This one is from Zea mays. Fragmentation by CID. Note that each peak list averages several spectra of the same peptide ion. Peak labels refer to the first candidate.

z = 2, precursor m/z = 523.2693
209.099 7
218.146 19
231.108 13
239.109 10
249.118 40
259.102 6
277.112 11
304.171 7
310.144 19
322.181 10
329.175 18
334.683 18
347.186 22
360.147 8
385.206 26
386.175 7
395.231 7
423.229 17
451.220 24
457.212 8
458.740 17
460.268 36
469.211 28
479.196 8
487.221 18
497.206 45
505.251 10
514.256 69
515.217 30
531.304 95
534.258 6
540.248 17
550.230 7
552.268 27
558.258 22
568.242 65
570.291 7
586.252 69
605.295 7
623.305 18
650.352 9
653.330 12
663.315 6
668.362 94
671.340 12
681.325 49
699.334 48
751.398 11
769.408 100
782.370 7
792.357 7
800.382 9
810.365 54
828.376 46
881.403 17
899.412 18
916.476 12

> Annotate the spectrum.
- y2 +AK, 218.146
- y3 +E, 347.186
- y4 +I, 460.268
- y5 +A, 531.304
- y6 +H, 668.362
- y6^2, 334.683
- y7 +T, 769.408
- y7^2, 385.206
- y8 +F, 916.476
- y8^2, 458.740
- b2 +EF, 277.112
- b4 +TH, 515.217
- b5 +A, 586.252
- b6 +I, 699.334
- b7 +E, 828.376
- b8 +A, 899.412
- y3-H2O, 329.175
- y6-H2O, 650.352
- y7-H2O, 751.398
- b2-H2O, 259.102
- b3-H2O, 360.147
- b4-H2O, 497.206
- b5-H2O, 568.242
- b6-H2O, 681.325
- b7-H2O, 810.365
- b8-H2O, 881.403
- a2, 249.118
- a4, 487.221
- a5, 558.258
- a6, 671.340
- a7, 800.382
- precursor-H2O^2, 514.256
- HA internal, 209.099
- TH internal, 239.109
- THA internal, 310.144
- HAI internal, 322.181
- FTH internal, 386.175
- THAI internal, 423.229
- HAIE internal, 451.220
- FTHA internal, 457.212

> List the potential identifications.
  EFTHAIEAK | confident

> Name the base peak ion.
That's y7 at m/z 769.408, in other words the last 7 residues (THAIEAK), charge 1+.